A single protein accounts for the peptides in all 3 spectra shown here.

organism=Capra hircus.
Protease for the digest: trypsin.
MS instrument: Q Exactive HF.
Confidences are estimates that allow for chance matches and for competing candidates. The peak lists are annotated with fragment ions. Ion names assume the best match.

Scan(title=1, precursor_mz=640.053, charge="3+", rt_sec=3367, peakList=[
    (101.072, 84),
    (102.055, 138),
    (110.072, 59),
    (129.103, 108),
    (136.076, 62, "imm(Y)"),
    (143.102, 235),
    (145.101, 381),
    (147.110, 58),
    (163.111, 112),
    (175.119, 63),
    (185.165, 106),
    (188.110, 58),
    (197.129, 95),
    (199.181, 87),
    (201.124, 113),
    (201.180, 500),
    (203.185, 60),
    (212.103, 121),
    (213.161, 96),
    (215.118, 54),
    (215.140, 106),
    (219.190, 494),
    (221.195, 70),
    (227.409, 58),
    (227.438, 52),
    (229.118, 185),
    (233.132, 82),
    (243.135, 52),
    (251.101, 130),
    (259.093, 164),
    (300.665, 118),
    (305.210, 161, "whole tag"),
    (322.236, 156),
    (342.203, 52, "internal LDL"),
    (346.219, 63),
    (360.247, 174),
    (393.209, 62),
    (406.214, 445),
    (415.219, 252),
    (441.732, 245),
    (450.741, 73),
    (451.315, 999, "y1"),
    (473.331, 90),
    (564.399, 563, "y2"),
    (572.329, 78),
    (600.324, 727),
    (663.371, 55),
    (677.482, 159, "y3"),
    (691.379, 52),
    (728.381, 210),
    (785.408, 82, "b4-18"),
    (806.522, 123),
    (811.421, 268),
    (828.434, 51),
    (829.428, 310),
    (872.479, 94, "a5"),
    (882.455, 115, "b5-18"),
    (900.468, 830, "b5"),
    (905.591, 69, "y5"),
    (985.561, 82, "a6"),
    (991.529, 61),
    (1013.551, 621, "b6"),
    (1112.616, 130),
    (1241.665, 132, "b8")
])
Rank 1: (itraq8)-TFSYPLDLLLK(itraq8) (highly likely)

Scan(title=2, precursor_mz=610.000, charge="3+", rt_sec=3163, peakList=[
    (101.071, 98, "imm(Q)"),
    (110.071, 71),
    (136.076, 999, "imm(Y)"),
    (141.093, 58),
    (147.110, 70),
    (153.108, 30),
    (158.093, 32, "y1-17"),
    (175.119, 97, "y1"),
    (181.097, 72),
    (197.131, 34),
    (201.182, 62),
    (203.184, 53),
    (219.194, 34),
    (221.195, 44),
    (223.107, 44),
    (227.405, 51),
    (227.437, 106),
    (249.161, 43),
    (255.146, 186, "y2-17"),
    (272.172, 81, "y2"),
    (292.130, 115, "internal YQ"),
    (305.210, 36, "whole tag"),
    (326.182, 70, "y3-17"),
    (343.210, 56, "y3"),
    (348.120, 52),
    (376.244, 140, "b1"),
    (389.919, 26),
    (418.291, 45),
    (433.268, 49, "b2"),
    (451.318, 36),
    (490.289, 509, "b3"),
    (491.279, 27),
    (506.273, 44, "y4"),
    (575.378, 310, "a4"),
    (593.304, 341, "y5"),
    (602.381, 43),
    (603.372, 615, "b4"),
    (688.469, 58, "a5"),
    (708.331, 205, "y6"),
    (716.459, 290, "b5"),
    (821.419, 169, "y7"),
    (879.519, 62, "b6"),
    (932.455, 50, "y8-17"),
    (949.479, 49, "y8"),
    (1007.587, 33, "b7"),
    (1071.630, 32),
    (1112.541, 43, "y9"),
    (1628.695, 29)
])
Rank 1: (itraq8)-AGGLIYQLDSYAPR (almost certain)

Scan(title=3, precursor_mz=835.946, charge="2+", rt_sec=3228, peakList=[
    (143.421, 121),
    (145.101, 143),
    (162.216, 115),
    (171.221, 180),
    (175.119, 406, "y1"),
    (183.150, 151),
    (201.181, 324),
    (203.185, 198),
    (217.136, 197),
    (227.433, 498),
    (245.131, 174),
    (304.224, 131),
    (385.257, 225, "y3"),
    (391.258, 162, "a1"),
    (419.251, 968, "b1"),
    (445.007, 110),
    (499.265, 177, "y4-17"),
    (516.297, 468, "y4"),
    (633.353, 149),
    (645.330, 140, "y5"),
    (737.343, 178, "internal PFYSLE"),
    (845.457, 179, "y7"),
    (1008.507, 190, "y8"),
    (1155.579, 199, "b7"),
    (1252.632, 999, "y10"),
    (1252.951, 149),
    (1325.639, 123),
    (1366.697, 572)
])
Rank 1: (itraq8)-NPFYSLEMPIR (almost certain)

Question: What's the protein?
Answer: Trafficking protein particle complex subunit 4 (TRAPPC4, A0A8C2RAH0).

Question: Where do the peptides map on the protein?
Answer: AGGLIYQLDSYAPR (12-25), TFSYPLDLLLK (31-41), NPFYSLEMPIR (184-194).

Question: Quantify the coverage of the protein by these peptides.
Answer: 36 of 274 residues; coverage 13%.